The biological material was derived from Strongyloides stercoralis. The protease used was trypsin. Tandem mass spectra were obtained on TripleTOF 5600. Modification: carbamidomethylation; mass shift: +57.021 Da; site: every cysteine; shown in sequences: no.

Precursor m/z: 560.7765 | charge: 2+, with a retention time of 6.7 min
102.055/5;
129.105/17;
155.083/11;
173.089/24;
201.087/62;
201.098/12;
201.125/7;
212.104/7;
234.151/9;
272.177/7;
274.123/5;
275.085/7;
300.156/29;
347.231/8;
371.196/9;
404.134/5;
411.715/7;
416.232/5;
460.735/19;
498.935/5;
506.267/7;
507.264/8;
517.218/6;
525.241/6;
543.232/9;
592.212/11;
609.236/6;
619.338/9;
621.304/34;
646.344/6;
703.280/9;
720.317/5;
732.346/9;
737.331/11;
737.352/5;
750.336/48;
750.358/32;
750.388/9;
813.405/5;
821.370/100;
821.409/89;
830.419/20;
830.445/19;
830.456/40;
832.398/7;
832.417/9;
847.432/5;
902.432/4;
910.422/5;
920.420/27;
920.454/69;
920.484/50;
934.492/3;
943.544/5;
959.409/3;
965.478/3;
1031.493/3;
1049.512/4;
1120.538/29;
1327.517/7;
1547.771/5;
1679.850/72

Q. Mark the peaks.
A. 347.23 -> y3, 507.26 -> y4, 621.30 -> y5, 750.34 -> y6, 821.37 -> y7, 920.45 -> y8, 460.74 -> y8(2+), 1049.51 -> y9, 525.24 -> y9(2+), 201.09 -> b2, 300.16 -> b3, 371.20 -> b4, 732.35 -> y6-H2O, 902.43 -> y8-H2O, 1031.49 -> y9-H2O, 173.09 -> a2, 1120.54 -> parent, 201.13 -> internal-LS, 274.12 -> internal-CL, 102.06 -> E immonium

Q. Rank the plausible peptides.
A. {"AEVAENCLSK": "99%"}

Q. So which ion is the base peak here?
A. The peak at m/z 821.370 is y7: the last 7 residues (AENCLSK), charge 1+.

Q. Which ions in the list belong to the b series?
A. b2, b3 and b4.

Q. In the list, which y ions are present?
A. y3, y4, y5, y6, y7, y8 and y9.